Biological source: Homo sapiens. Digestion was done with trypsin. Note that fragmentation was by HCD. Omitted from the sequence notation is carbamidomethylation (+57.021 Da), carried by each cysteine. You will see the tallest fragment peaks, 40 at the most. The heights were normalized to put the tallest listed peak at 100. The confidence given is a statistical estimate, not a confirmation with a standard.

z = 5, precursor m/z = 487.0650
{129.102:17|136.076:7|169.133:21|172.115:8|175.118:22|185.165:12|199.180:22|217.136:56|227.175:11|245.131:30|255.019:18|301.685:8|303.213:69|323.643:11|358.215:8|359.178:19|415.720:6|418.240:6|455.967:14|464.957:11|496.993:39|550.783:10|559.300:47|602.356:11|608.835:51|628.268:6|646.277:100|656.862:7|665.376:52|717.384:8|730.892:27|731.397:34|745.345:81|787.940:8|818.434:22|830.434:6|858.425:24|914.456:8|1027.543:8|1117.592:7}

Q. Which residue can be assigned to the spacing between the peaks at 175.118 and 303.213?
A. The spacing of 128.095 matches lysine (K), whose residue mass is 128.095.

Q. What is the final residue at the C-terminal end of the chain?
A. Residue: arginine (R).

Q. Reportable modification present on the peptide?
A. No modifications to list.

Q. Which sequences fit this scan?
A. TERGSDVIIMLVGNKTDLADKR - secure

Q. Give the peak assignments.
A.
ion	m/z
y1	175.118
II-CO internal	199.180
IM-CO internal	217.136
II internal	227.175
IM internal	245.131
y5^2	301.685
y2	303.213
b6^2	323.643
IIM internal	358.215
y3	418.240
y10-NH3^2	550.783
y10^2	559.300
y5	602.356
y11^2	608.835
b6-H2O	628.268
b6	646.277
y12-NH3^2	656.862
y12^2	665.376
y6	717.384
y13^2	730.892
y13^2+i	731.397
b7	745.345
y7	818.434
a8	830.434
b8	858.425
y10	1117.592

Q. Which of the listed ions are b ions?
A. b6, b7 and b8.

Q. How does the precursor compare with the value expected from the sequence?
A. The calculated value is m/z 487.0653, and the resulting error is -0.6 ppm.